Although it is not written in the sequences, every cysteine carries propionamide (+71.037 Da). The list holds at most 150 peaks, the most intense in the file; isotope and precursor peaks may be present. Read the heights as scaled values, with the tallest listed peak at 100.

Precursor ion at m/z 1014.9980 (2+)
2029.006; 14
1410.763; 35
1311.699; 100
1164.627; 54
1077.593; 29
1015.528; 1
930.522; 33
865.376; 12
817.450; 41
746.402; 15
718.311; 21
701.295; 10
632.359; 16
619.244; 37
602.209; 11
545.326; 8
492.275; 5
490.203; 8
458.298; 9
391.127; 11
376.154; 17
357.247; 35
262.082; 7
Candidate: DLM(ox)NEVFSFIANSSTPLK
Confidence: near certain
Mods: oxidation on M3
Formula: C90H141N21O30S
Calculated mass: 2027.9874 Da
Explained intensity: 96%
Backbone bonds with an ion: 13 of 17
Fragment annotation: 357.25 (y3 +PLK), 458.30 (y4 +T), 545.33 (y5 +S), 632.36 (y6 +S), 746.40 (y7 +N), 817.45 (y8 +A), 930.52 (y9 +I), 1077.59 (y10 +F), 1164.63 (y11 +S), 1311.70 (y12 +F), 1410.76 (y13 +V), 376.15 (b3 +DLM(ox)), 490.20 (b4 +N), 619.24 (b5 +E), 718.31 (b6 +V), 865.38 (b7 +F), 602.21 (b5-NH3), 2029.01 (precursor), 391.13 (int. M(ox)NE)

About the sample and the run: Organism: Dicentrarchus labrax. Recorded for this sample: run type: pooled QC. The protein sample was treated with trypsin for digestion. Run on TripleTOF 5600.